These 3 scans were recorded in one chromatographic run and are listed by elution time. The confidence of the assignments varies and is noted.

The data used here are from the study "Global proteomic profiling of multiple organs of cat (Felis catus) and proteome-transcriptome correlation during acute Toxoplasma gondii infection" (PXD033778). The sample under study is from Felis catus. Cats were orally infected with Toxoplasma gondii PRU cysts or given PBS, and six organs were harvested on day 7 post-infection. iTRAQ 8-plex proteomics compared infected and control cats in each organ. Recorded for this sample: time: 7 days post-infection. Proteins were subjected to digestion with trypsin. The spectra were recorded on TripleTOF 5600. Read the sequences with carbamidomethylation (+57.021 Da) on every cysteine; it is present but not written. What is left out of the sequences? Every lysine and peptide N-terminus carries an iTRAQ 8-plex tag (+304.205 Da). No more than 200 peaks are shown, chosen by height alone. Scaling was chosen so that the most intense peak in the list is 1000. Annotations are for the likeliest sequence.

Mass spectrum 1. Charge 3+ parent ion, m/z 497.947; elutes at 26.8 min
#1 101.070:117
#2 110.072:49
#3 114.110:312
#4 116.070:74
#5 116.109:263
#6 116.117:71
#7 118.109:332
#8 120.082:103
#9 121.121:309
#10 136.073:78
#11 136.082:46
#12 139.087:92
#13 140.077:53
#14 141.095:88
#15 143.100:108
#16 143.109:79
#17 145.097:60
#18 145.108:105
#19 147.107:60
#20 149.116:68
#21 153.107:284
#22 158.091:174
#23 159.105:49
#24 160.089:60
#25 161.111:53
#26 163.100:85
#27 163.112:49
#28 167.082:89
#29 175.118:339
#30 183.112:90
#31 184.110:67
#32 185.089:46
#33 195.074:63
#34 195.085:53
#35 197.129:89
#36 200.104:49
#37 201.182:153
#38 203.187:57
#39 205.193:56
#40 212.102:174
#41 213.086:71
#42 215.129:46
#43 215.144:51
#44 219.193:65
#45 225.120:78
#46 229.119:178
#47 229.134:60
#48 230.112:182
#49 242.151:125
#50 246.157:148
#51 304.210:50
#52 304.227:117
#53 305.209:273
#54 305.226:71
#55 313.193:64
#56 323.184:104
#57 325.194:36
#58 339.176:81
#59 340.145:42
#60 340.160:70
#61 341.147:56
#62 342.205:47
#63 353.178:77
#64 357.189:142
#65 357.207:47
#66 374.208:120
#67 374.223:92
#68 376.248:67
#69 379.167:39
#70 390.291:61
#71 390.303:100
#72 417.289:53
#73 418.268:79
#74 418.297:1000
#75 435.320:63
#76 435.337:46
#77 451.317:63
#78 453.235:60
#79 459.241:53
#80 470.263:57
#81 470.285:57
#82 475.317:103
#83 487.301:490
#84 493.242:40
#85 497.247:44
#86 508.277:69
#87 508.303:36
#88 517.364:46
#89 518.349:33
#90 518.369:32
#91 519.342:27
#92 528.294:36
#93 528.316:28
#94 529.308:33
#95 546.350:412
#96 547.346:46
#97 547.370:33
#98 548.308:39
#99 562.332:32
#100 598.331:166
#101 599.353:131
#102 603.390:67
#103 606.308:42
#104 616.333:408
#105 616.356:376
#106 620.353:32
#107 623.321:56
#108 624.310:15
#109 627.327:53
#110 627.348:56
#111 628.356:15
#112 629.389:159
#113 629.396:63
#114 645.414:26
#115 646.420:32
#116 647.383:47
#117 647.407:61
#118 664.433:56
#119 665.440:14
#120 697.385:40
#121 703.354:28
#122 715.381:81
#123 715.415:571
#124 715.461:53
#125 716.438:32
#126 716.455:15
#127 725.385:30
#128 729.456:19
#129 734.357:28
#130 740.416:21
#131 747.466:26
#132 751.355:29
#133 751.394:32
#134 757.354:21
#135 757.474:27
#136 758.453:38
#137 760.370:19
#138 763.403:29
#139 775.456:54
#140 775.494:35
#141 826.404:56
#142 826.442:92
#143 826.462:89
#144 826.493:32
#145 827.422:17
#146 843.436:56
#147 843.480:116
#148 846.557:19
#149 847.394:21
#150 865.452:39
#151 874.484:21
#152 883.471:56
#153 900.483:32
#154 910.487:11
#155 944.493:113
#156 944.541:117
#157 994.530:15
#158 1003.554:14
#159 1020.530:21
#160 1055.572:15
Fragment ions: -
Putative IDs: unknown
Measured neutral mass: 1490.819 Da

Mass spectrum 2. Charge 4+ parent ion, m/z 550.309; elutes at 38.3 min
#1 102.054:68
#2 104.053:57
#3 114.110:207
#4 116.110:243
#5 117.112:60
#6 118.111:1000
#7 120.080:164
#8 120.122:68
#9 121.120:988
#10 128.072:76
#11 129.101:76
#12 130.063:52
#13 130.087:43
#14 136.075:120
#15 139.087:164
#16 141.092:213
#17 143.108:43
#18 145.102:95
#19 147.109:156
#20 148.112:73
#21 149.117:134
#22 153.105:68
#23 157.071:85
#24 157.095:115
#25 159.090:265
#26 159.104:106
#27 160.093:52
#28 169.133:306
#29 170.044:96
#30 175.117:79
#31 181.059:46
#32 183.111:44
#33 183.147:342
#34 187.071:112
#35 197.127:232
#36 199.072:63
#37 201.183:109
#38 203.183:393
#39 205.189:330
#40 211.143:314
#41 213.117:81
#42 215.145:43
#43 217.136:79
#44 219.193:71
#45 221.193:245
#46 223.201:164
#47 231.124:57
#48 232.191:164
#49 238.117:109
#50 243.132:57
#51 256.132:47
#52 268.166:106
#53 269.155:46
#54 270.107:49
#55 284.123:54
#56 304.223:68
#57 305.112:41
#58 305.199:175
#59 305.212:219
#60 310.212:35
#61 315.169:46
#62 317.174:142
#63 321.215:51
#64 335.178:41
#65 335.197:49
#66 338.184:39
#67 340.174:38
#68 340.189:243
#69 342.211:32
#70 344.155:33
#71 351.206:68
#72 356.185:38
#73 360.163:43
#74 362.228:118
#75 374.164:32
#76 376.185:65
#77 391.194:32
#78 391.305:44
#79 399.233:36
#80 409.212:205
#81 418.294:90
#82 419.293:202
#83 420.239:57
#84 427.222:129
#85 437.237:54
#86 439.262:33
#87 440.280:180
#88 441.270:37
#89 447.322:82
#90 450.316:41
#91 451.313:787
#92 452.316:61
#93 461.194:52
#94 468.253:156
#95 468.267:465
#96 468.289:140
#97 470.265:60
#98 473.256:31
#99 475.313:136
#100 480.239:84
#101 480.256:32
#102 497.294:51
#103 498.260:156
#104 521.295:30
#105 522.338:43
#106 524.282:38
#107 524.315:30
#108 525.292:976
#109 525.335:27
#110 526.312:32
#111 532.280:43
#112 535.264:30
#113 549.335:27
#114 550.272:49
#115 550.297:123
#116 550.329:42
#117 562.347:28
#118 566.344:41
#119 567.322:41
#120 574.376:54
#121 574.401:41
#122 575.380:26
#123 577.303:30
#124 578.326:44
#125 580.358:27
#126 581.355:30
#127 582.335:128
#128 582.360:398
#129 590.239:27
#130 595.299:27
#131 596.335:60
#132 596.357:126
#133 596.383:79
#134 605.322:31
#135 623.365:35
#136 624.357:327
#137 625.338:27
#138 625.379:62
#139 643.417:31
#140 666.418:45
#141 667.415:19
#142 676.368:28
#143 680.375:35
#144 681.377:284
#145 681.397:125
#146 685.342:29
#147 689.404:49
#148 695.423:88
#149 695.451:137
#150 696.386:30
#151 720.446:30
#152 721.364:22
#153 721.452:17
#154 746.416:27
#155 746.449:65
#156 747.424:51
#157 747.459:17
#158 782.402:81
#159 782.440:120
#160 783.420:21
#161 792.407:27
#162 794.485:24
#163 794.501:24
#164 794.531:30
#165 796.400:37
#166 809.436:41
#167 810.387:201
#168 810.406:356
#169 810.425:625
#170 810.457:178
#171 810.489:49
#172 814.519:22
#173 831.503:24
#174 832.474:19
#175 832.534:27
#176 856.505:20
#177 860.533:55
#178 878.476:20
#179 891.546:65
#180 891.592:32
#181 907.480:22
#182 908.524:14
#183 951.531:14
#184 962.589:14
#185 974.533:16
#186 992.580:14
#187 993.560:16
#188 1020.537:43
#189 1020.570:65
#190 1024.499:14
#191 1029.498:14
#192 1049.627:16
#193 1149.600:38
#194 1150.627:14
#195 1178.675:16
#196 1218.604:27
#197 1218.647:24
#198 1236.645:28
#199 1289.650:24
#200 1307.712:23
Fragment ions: 451.31 = y1+ +K; 582.36 = y2+ +M; 695.45 = y3+ +L; 794.50 = y4+ +V; 891.55 = y5+ +P; 962.59 = y6+ +A; 1049.63 = y7+ +S; 1178.68 = y8+ +E; 468.27 = b1+ +Y; 525.29 = b2+ +G; 624.36 = b3+ +V; 681.40 = b4+ +G; 810.43 = b5+ +E; 907.48 = b6+ +P; 1020.57 = b7+ +L; 1149.60 = b8+ +E; 1236.65 = b9+ +S; 792.41 = b5-H2O+; 1218.60 = b9-H2O+; 1289.65 = b10-H2O+; 440.28 = a1+; 497.29 = a2+; 596.36 = a3+; 268.17 = APV internal; 284.12 = GEP internal; 310.21 = PVL internal; 102.05 = immonium E; 104.05 = immonium M; 136.08 = immonium Y; 305.21 = whole tag; 114.11 = reporter; 116.11 = reporter; 117.11 = reporter; 118.11 = reporter; 120.12 = reporter; 121.12 = reporter; 452.32 = y1+ 13C
Putative IDs:
1. YGVGEPLESAPVLMK (high)
Modified residues: only the fixed ones
Measured neutral mass: 2197.207 Da

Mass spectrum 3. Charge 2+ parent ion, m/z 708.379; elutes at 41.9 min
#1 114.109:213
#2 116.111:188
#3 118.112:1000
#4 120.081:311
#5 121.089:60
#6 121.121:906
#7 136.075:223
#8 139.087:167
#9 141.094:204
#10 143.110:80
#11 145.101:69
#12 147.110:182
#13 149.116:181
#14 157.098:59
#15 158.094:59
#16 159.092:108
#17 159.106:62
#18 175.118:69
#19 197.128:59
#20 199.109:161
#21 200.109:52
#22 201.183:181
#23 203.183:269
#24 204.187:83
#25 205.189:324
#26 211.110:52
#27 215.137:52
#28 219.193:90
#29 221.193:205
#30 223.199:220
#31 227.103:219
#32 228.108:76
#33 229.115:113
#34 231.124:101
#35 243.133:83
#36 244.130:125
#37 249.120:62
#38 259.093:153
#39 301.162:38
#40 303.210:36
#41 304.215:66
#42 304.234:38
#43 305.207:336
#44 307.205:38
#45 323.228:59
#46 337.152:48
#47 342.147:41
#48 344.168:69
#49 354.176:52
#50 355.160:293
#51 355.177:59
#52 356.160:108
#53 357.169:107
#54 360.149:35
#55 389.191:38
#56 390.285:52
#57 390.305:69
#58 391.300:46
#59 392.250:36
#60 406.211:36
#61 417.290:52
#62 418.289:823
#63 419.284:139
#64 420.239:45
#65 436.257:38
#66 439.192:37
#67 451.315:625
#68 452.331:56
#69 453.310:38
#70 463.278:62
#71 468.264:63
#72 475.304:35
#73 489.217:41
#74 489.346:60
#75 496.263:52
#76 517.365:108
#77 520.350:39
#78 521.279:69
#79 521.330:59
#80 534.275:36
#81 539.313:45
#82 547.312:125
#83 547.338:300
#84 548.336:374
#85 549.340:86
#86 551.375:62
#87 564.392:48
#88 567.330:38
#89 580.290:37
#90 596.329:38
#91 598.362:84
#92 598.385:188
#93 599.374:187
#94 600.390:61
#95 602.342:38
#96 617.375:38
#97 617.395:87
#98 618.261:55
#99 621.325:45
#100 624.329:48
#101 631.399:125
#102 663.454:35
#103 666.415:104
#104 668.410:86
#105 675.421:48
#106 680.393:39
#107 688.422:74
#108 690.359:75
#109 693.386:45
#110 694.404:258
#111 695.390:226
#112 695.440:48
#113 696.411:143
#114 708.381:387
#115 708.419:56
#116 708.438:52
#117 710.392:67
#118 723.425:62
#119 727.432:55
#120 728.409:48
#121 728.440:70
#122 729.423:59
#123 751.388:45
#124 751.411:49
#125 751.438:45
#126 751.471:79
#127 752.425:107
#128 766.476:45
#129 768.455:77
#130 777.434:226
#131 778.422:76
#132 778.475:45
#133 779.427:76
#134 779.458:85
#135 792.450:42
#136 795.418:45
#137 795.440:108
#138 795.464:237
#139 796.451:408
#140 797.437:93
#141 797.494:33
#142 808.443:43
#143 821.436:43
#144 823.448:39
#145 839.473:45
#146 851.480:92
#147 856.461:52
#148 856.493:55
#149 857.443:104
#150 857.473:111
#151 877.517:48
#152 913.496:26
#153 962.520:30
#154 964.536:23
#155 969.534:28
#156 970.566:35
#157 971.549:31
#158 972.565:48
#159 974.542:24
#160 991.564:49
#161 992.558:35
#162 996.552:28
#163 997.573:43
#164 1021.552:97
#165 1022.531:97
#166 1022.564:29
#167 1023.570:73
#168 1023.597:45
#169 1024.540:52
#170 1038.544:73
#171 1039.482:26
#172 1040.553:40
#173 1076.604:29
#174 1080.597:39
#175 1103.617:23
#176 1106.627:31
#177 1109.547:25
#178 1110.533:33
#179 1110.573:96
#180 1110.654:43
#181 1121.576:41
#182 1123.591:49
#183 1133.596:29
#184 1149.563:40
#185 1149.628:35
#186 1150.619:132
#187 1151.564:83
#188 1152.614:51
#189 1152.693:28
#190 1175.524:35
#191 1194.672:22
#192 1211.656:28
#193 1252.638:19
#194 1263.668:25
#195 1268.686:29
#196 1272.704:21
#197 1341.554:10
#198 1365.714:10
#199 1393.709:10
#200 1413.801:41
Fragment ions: -
Putative IDs: unknown
Measured neutral mass: 1414.743 Da